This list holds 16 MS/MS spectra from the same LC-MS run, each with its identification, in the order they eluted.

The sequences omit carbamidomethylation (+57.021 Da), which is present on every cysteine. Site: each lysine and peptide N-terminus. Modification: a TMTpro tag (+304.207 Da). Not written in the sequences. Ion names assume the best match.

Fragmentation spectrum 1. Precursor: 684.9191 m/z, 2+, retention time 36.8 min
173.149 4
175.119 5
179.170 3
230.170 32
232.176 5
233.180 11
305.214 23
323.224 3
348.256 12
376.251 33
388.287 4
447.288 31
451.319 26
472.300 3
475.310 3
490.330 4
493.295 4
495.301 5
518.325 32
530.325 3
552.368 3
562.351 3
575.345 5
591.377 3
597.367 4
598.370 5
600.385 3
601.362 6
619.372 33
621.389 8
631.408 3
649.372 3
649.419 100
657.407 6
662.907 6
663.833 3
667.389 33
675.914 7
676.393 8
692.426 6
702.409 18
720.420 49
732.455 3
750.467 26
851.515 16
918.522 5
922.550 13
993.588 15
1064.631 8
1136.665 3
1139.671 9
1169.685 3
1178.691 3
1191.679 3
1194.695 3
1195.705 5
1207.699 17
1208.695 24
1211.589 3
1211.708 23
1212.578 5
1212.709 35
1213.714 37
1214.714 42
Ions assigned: tag ion at 305.214 | a1 at 348.256 | b1 at 376.251 | b2 at 447.288 | y1 at 451.319 | a3 at 490.330 | b3 at 518.325 | y2 at 552.368 | a4 at 591.377 | b4-H2O at 601.362 | b4 at 619.372 | y3-H2O at 631.408 | y3 at 649.419 | precursor-H2O++ at 675.914 | a5 at 692.426 | b5-H2O at 702.409 | b5 at 720.420 | y4-H2O at 732.455 | y4 at 750.467 | y5 at 851.515 | b7 at 918.522 | y6 at 922.550 | y7 at 993.588
Best candidate: AAATTPTK, 99%
Cleavages seen: 7 of 7
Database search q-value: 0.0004
Organism: Homo sapiens

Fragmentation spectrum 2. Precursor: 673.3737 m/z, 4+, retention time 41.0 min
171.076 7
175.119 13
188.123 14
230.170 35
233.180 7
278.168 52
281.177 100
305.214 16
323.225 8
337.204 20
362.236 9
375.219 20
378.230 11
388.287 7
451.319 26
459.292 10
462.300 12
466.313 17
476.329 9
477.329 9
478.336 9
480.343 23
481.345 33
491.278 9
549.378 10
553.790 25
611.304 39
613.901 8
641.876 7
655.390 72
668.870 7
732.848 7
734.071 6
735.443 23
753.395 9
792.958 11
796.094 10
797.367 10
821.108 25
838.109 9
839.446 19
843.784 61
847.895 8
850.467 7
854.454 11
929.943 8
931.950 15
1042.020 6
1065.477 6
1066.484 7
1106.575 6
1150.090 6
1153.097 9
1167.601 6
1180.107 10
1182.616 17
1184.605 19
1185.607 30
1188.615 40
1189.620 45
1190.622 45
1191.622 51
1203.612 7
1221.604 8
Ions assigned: tag ion at 305.214 | b1 at 362.236 | y1 at 451.319 | b2 at 491.278 | y4++ at 549.378 | b8++ at 553.790 | b9++ at 611.304 | y5++ at 613.901 | precursor-H2O++++ at 668.870 | b11++ at 732.848 | y14+++ at 734.071 | y7++ at 735.443 | y8++ at 792.958 | b12++ at 797.367 | b13++ at 847.895 | y9++ at 850.467 | b8 at 1106.575 | b9 at 1221.604
Best candidate: GETSGRVDDNEETIKK, 99%
Cleavages seen: 9 of 15
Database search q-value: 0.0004
Organism: Homo sapiens

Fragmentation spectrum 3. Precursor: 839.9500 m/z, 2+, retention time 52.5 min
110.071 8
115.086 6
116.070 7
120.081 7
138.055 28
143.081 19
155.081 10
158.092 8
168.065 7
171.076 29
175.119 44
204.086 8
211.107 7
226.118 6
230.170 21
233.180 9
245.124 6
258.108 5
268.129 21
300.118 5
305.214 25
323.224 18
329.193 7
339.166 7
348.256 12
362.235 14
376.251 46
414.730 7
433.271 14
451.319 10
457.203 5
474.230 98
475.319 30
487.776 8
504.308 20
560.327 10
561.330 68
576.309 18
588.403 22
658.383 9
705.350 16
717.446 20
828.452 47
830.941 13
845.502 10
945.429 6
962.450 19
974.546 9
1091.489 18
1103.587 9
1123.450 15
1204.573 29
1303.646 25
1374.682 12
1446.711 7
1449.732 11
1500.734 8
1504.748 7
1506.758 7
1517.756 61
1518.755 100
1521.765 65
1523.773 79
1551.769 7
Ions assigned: y1-NH3 at 158.092 | y1 at 175.119 | y2-NH3 at 245.124 | tag ion at 305.214 | a1 at 348.256 | b1 at 376.251 | b2 at 475.319 | y6 at 576.309 | b3 at 588.403 | y7 at 705.350 | b4 at 717.446 | precursor-H2O++ at 830.941 | b5 at 845.502 | y9-NH3 at 945.429 | y9 at 962.450 | b6 at 974.546 | y10 at 1091.489 | b7 at 1103.587 | y11 at 1204.573 | y12 at 1303.646
Best candidate: AVLEQEETAAASR, 99%
Cleavages seen: 8 of 12
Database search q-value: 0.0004
Organism: Homo sapiens

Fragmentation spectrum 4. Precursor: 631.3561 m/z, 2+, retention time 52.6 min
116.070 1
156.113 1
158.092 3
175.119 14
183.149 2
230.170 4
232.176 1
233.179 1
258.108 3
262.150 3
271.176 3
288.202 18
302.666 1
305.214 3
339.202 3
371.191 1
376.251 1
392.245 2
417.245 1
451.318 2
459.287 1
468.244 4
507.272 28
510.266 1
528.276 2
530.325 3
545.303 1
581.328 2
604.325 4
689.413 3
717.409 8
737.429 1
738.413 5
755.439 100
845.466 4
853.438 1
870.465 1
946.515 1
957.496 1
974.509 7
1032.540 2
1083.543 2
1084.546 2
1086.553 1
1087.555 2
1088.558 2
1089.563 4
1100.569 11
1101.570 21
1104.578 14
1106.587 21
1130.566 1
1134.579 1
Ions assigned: y1-NH3 at 158.092 | y1 at 175.119 | internal QE at 258.108 | y2-NH3 at 271.176 | y2 at 288.202 | tag ion at 305.214 | internal PIQ at 339.202 | internal IQE at 371.191 | b1 at 392.245 | y3 at 417.245 | internal PIQE at 468.244 | b2 at 507.272 | y4-NH3 at 528.276 | y4 at 545.303 | internal PIQEI at 581.328 | b3 at 604.325 | a4 at 689.413 | b4 at 717.409 | y6-H2O at 737.429 | y6-NH3 at 738.413 | y6 at 755.439 | b5 at 845.466 | y7-NH3 at 853.438 | y7 at 870.465 | a6 at 946.515 | b6 at 974.509
Best candidate: SDPIQEIR, 99%
Cleavages seen: 7 of 7
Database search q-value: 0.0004
Organism: Homo sapiens

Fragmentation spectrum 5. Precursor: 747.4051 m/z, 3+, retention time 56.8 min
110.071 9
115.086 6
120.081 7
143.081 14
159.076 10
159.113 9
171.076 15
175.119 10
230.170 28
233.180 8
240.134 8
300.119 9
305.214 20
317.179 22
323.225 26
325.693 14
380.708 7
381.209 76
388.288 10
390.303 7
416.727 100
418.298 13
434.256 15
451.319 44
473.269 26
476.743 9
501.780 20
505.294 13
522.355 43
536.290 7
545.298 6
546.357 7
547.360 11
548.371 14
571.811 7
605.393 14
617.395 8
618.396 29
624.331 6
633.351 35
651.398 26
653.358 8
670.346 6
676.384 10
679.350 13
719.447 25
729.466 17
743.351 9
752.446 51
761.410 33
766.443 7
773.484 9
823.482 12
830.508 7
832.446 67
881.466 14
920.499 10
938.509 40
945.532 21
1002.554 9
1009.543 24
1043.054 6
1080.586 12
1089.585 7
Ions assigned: tag ion at 305.214 | b1 at 434.256 | y1 at 451.319 | b2 at 505.294 | y2 at 522.355 | b3 at 633.351 | y3 at 651.398 | y4 at 752.446 | b4 at 761.410 | y5 at 823.482 | b5 at 832.446 | y6-H2O at 920.499 | y6 at 938.509 | b6 at 945.532 | b7 at 1002.554 | y7 at 1009.543 | y8 at 1080.586 | b8 at 1089.585
Best candidate: EAQQALGSAAADATEAK, 99%
Cleavages seen: 16 of 16
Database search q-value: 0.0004
Organism: Homo sapiens

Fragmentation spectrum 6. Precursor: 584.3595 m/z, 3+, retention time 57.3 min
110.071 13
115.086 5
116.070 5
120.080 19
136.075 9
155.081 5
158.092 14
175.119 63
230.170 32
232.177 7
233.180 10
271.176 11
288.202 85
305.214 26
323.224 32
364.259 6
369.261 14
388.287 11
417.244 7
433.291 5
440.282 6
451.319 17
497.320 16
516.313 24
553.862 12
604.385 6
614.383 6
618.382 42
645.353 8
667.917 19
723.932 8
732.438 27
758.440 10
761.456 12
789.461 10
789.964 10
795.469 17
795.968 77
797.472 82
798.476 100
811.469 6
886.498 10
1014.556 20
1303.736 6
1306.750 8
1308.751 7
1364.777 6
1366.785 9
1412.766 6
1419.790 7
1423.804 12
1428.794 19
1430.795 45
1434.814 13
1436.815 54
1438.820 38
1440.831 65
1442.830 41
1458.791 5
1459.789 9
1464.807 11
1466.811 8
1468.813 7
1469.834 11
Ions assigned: y1-NH3 at 158.092 | y1 at 175.119 | y2-NH3 at 271.176 | y2 at 288.202 | tag ion at 305.214 | b1++ at 369.261 | y3 at 417.244 | b2++ at 433.291 | b3++ at 497.320 | y4 at 516.313 | b4++ at 553.862 | b5++ at 618.382 | y5 at 645.353 | b6++ at 667.917 | b7++ at 732.438 | y6 at 758.440 | y7 at 886.498 | y8 at 1014.556
Best candidate: KQQLEVELR, 99%
Cleavages seen: 8 of 8
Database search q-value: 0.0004
Organism: Homo sapiens

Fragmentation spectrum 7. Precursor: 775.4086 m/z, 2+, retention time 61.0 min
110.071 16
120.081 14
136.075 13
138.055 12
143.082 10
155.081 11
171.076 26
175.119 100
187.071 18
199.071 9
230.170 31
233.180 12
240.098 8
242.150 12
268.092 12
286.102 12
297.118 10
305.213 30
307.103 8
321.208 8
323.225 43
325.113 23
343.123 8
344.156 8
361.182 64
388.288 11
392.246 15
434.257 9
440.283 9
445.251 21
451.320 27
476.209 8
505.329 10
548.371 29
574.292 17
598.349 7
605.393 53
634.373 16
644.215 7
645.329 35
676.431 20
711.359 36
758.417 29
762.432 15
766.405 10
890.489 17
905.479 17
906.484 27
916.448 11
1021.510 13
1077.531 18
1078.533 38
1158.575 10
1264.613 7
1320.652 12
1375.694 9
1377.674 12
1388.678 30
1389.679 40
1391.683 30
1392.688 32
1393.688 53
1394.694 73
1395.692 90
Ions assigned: y1 at 175.119 | tag ion at 305.213 | y3-NH3 at 344.156 | y3 at 361.182 | b1 at 392.246 | y4 at 476.209 | b2 at 505.329 | b3 at 634.373 | b4 at 762.432 | precursor-H2O++ at 766.405 | b5 at 890.489 | y8 at 916.448 | y10 at 1158.575 | b10 at 1375.694
Best candidate: SLEQQLADADR, 99%
Cleavages seen: 8 of 10
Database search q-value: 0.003
Organism: Homo sapiens

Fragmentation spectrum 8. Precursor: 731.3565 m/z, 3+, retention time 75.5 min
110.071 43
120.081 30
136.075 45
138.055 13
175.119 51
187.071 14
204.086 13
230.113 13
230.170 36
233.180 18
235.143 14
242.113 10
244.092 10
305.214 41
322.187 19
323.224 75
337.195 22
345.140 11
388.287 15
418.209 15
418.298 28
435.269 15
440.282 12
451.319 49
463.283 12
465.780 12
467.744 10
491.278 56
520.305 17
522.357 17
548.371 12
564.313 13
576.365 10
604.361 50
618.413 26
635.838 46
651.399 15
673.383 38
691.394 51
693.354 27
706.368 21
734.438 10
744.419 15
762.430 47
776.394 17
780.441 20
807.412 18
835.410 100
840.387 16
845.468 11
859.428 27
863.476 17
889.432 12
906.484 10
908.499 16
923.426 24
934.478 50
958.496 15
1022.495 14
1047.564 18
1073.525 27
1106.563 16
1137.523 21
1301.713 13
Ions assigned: F immonium at 120.081 | y1 at 175.119 | tag ion at 305.214 | y2 at 322.187 | internal TQD at 345.140 | y3 at 435.269 | a2 at 463.283 | b2 at 491.278 | y4 at 564.313 | a3 at 576.365 | b3 at 604.361 | b4-H2O at 673.383 | b4 at 691.394 | y5 at 693.354 | a5 at 734.438 | b5-H2O at 744.419 | b5 at 762.430 | y6-CH4SO at 776.394 | y6 at 840.387 | b6-H2O at 845.468 | b6 at 863.476 | y7-CH4SO at 923.426 | y8-CH4SO at 1022.495 | b8 at 1106.563 | y9-CH4SO at 1137.523
Best candidate: GEISATQDVM(ox)M(ox)EEIFR, 99%
Cleavages seen: 12 of 15
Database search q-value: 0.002
Organism: Homo sapiens

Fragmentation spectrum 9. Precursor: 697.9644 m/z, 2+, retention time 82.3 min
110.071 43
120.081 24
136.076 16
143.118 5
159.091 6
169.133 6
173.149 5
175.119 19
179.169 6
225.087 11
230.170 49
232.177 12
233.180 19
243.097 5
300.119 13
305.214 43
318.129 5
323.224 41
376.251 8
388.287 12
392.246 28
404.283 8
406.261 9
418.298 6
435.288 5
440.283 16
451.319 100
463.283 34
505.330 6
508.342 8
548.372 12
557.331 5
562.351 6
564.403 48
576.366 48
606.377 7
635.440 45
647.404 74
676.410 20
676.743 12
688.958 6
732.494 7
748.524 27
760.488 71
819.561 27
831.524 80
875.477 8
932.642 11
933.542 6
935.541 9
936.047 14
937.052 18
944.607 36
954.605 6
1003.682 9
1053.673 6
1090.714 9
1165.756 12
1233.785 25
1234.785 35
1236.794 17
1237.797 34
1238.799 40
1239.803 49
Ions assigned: tag ion at 305.214 | b1 at 392.246 | a2 at 435.288 | y1 at 451.319 | b2 at 463.283 | a3 at 548.372 | y2 at 564.403 | b3 at 576.366 | y3 at 635.440 | b4 at 647.404 | precursor-H2O++ at 688.958 | a5 at 732.494 | y4 at 748.524 | b5 at 760.488 | y5 at 819.561 | b6 at 831.524 | y6 at 932.642 | b7 at 944.607 | y7 at 1003.682
Best candidate: SALALAIK, 99%
Cleavages seen: 7 of 7
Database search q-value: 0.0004
Organism: Homo sapiens

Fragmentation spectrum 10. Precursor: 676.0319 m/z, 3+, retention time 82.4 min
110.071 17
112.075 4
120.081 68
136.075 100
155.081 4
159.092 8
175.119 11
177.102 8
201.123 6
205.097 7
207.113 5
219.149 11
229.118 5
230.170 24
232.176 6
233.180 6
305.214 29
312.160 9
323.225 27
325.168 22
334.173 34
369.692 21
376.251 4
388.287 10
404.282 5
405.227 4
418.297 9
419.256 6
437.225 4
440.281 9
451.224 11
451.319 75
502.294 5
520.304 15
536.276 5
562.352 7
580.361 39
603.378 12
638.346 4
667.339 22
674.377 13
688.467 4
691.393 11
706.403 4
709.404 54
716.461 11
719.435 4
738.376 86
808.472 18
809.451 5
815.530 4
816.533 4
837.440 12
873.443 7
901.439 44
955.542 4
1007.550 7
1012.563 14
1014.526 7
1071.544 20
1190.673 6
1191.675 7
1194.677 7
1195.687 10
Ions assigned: F immonium at 120.081 | Y immonium at 136.075 | internal GF-CO at 177.102 | internal VE-CO at 201.123 | internal GF at 205.097 | internal VE at 229.118 | tag ion at 305.214 | internal YIG at 334.173 | b1 at 419.256 | y1 at 451.319 | b2-H2O at 502.294 | b2 at 520.304 | y2-H2O at 562.352 | y2 at 580.361 | b3 at 667.339 | b4-CH4SO at 674.377 | y3-H2O at 691.393 | y3 at 709.404 | b4 at 738.376 | y4 at 808.472 | b5-CH4SO at 837.440 | a5 at 873.443 | b5 at 901.439 | y5 at 955.542 | b7-CH4SO at 1007.550 | y6 at 1012.563 | b6 at 1014.526 | b7 at 1071.544
Best candidate: NTM(ox)AYIGFVEEK, 99%
Cleavages seen: 11 of 11
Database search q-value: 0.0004
Organism: Homo sapiens

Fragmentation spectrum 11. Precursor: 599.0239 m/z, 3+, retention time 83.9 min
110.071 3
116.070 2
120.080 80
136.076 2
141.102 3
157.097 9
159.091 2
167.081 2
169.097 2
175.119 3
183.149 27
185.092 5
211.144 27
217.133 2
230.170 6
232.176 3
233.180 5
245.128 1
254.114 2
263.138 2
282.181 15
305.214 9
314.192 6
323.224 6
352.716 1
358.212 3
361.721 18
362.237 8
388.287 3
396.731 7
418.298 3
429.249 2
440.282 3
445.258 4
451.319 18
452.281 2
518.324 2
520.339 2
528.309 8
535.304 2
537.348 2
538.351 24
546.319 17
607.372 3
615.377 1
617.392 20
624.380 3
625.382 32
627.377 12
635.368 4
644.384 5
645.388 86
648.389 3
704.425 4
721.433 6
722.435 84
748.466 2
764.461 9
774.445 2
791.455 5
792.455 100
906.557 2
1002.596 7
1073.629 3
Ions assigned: F immonium at 120.080 | internal AP-CO at 141.102 | internal PS-CO at 157.097 | internal PS-H2O at 167.081 | internal AP at 169.097 | internal PL-CO at 183.149 | internal PS at 185.092 | internal PL at 211.144 | internal FP-CO at 217.133 | internal FP at 245.128 | internal PLA at 282.181 | tag ion at 305.214 | y4-H2O++ at 352.716 | internal FPL at 358.212 | y4++ at 361.721 | b1 at 362.237 | internal FPLA at 429.249 | y1 at 451.319 | a3 at 518.324 | y2-H2O at 520.339 | b3-H2O at 528.309 | y2 at 538.351 | b3 at 546.319 | y3-H2O at 607.372 | a4 at 617.392 | y3 at 625.382 | b4-H2O at 627.377 | b4 at 645.388 | y4-H2O at 704.425 | y4 at 722.435 | a5 at 764.461 | b5-H2O at 774.445 | b5 at 792.455 | y6 at 906.557 | b7 at 1002.596 | b8 at 1073.629
Best candidate: GPSVFPLAPSSK, 99%
Cleavages seen: 10 of 11
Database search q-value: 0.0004

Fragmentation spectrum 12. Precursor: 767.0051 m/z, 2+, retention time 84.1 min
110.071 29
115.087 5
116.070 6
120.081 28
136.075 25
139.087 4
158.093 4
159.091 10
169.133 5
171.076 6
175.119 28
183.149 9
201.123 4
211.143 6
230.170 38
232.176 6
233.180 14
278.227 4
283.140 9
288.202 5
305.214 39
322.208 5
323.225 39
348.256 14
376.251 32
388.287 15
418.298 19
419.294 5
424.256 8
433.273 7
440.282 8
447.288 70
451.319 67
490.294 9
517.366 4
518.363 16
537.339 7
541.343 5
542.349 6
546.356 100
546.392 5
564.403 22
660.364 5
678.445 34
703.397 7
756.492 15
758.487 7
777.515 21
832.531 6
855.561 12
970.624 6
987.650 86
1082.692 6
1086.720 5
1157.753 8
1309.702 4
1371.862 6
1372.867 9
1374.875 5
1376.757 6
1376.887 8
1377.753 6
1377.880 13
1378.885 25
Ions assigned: internal PI-CO at 183.149 | internal PI at 211.143 | tag ion at 305.214 | a1 at 348.256 | b1 at 376.251 | a2 at 419.294 | internal PIVN at 424.256 | internal IVNL at 440.282 | b2 at 447.288 | y1 at 451.319 | a3 at 518.363 | internal PIVNL at 537.339 | b3 at 546.356 | y2-H2O at 546.392 | y2 at 564.403 | y3 at 678.445 | b5 at 756.492 | precursor-NH3++ at 758.487 | y4 at 777.515 | b6 at 855.561 | y6-NH3 at 970.624 | y6 at 987.650 | b8 at 1082.692 | y7 at 1086.720 | y8 at 1157.753
Best candidate: AAVPIVNLK, 99%
Cleavages seen: 7 of 8
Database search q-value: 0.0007
Organism: Homo sapiens

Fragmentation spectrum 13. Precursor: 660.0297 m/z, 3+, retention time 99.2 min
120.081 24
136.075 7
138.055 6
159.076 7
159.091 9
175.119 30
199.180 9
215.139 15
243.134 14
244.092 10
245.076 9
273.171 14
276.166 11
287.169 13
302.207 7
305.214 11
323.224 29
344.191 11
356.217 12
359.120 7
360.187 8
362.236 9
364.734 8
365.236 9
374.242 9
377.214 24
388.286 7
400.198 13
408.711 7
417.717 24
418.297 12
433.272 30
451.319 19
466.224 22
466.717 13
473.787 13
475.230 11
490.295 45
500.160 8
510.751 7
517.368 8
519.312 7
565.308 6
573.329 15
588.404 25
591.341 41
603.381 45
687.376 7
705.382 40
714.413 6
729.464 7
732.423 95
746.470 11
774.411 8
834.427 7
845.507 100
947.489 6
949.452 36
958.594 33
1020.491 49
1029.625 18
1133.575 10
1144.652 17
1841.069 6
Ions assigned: internal GT at 159.076 | y1 at 175.119 | internal LT at 215.139 | internal IE at 243.134 | internal NE at 244.092 | internal ED at 245.076 | y2 at 276.166 | tag ion at 305.214 | internal LIE at 356.217 | internal NED at 359.120 | y3-NH3 at 360.187 | b1 at 362.236 | y3 at 377.214 | b2 at 433.272 | b3 at 490.295 | b4-H2O at 573.329 | b4 at 591.341 | y5 at 603.381 | b5-H2O at 687.376 | b5 at 705.382 | y6-H2O at 714.413 | y6 at 732.423 | b6 at 834.427 | y7 at 845.507 | b7 at 949.452 | y8 at 958.594 | b8 at 1020.491 | y9 at 1029.625 | b9 at 1133.575 | y10 at 1144.652
Best candidate: GAGTNEDALIEILTTR, 99%
Cleavages seen: 14 of 15
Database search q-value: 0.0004
Organism: Homo sapiens

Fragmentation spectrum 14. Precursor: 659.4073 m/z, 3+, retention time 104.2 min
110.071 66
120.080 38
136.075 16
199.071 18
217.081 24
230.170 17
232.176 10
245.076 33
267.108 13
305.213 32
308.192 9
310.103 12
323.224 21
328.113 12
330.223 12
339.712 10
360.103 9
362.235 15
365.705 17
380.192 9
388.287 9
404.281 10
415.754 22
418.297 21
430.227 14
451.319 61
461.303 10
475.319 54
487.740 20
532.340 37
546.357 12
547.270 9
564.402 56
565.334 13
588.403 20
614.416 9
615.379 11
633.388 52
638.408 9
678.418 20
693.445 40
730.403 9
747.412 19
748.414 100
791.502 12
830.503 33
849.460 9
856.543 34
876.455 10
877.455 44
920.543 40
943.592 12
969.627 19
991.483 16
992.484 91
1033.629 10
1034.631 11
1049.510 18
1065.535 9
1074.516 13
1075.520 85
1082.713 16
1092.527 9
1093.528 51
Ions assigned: H immonium at 110.071 | tag ion at 305.213 | internal LHE at 380.192 | y4++ at 415.754 | y1 at 451.319 | y2 at 564.402 | b2 at 565.334 | b3-CH4SO at 614.416 | b8-H2O++ at 633.388 | b3 at 678.418 | y3 at 693.445 | b4 at 791.502 | y4 at 830.503 | b5-CH4SO at 856.543 | b5 at 920.543 | y5 at 943.592 | b6-CH4SO at 969.627 | b6 at 1033.629 | b6 iso1 at 1034.631 | b7-CH4SO at 1082.713
Best candidate: M(ox)LLLEILHEIK, 98%
Cleavages seen: 9 of 10
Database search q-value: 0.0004
Organism: Homo sapiens

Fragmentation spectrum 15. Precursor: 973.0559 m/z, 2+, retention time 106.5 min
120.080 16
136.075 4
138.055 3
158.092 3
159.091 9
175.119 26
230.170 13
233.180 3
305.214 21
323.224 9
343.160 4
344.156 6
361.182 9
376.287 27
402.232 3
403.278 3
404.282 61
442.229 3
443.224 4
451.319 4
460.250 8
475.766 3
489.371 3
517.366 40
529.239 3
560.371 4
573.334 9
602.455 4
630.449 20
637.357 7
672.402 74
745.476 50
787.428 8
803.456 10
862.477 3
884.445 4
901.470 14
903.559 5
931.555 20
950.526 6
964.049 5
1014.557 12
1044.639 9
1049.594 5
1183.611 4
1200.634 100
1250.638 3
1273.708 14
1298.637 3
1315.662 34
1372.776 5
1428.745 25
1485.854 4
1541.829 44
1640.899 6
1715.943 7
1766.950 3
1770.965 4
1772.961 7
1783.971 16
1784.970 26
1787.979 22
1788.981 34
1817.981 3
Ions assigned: y1-NH3 at 158.092 | W immonium at 159.091 | y1 at 175.119 | tag ion at 305.214 | internal IND at 343.160 | y3-NH3 at 344.156 | y3 at 361.182 | a1 at 376.287 | b1 at 404.282 | internal INDV at 442.229 | y4-NH3 at 443.224 | y4 at 460.250 | a2 at 489.371 | b2 at 517.366 | internal DWIN at 529.239 | y5 at 573.334 | a3 at 602.455 | b3 at 630.449 | y6 at 672.402 | b4 at 745.476 | y7 at 787.428 | y8-NH3 at 884.445 | y8 at 901.470 | a5 at 903.559 | b5 at 931.555 | precursor-H2O++ at 964.049 | y9 at 1014.557 | b6 at 1044.639 | y10-NH3 at 1183.611 | y10 at 1200.634 | b8 at 1273.708 | y11-NH3 at 1298.637 | y11 at 1315.662 | b9 at 1372.776 | y12 at 1428.745 | b10 at 1485.854 | y13 at 1541.829
Best candidate: VLIDWINDVLVGER, 99%
Cleavages seen: 12 of 13
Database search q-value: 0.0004
Organism: Homo sapiens

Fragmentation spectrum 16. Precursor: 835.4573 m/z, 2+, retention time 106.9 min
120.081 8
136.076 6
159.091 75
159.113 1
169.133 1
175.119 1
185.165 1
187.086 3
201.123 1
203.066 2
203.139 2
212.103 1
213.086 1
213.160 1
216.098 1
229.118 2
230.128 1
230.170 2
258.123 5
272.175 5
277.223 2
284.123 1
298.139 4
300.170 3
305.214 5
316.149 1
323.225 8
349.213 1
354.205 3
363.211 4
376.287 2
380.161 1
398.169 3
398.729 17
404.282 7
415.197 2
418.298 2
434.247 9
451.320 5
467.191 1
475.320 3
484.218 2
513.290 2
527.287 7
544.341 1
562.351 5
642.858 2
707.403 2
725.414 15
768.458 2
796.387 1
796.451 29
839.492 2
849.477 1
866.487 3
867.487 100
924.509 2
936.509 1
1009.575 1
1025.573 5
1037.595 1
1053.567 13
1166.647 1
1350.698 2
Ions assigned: Y immonium at 136.076 | W immonium at 159.091 | internal VL-CO at 185.165 | internal ID-CO at 201.123 | internal DS at 203.066 | y2 at 203.139 | internal VL at 213.160 | internal ID at 229.118 | internal AW-CO at 230.128 | internal AW at 258.123 | internal WI-CO at 272.175 | internal IDS-H2O at 298.139 | internal WI at 300.170 | tag ion at 305.214 | internal IDS at 316.149 | a1 at 376.287 | b1 at 404.282 | internal WID at 415.197 | b2 at 475.320 | b3-H2O at 544.341 | b3 at 562.351 | b4-H2O at 707.403 | b4 at 725.414 | a5 at 768.458 | b5 at 796.451 | a6 at 839.492 | b6-H2O at 849.477 | b6 at 867.487 | a7 at 1025.573 | b7 at 1053.567 | b8 at 1166.647 | b10-H2O at 1350.698
Best candidate: VASYAAWIDSVLA, 99%
Cleavages seen: 9 of 12
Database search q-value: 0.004
Organism: Homo sapiens

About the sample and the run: Biological source: Homo sapiens. Proteins were proteolysed with trypsin. MS instrument: Orbitrap Exploris 480 | fragmentation: HCD.